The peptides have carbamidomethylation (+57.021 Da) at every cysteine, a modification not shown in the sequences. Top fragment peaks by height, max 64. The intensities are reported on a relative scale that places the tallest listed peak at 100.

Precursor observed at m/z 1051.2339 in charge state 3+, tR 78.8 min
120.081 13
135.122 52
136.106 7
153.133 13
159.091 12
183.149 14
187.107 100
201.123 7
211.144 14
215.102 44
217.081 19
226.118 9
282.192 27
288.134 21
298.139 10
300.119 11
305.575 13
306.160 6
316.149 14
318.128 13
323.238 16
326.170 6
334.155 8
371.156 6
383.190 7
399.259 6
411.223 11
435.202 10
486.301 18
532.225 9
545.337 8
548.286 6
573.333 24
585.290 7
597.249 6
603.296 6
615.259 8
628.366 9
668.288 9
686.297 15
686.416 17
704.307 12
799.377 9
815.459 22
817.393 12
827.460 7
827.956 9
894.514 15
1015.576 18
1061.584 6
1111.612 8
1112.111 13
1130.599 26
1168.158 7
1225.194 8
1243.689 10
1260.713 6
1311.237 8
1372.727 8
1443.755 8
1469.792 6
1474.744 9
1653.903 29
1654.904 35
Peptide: DVTDTTALITWFK[+6.0201]PLAEIDSIELSYGIK[+6.0201]
Match confidence: 99%
Chemical formula: C133[13C]12H227N31O46 | Share of listed intensity explained: 86% | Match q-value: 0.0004 | Taxon: Mus musculus | Observed mass: 3150.680 Da | Order taken from the database: D1-V2, D4-T5, T6-A7, T10-F12, P14-L15, S20-I21, G26-I27
Interpreted peaks:
m/z 120.081: immonium F
m/z 135.122: y1-H2O
m/z 136.106: y1-NH3
m/z 153.133: y1
m/z 159.091: immonium W
m/z 183.149: PL-CO internal
m/z 187.107: a2
m/z 201.123: VT internal
m/z 211.144: PL internal
m/z 215.102: b2
m/z 217.081: TD internal
m/z 282.192: FK[+6.0201] internal
m/z 288.134: TW internal
m/z 298.139: b3-H2O
m/z 300.119: TDT-H2O internal
m/z 306.160: WF-CO internal
m/z 316.149: b3
m/z 318.128: TDT internal
m/z 323.238: y3
m/z 334.155: WF internal
m/z 399.259: TALI internal
m/z 411.223: PLAE internal
m/z 435.202: TWF internal
m/z 486.301: y4
m/z 532.225: b5
m/z 548.286: ITWF internal
m/z 573.333: y5
m/z 615.259: b6-H2O
m/z 686.297: b7-H2O
m/z 686.416: y6
m/z 704.307: b7
m/z 799.377: b8-H2O
m/z 815.459: y7
m/z 817.393: b8
m/z 827.460: y15++
m/z 827.956: y15++ 13C
m/z 894.514: y16++
m/z 1015.576: y9
m/z 1111.612: y19++
m/z 1112.111: y19++ 13C
m/z 1130.599: y10
m/z 1168.158: y20++
m/z 1243.689: y11
m/z 1372.727: y12
m/z 1443.755: y13
m/z 1653.903: y15
m/z 1654.904: y15 13C

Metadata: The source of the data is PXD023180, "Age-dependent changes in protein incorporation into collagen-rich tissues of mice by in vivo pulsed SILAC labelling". The sample was prepared from Mus musculus. Sample details: treatment: pulsed SILAC heavy lysine diet. Digestion protease: trypsin. MS/MS fragmentation: HCD.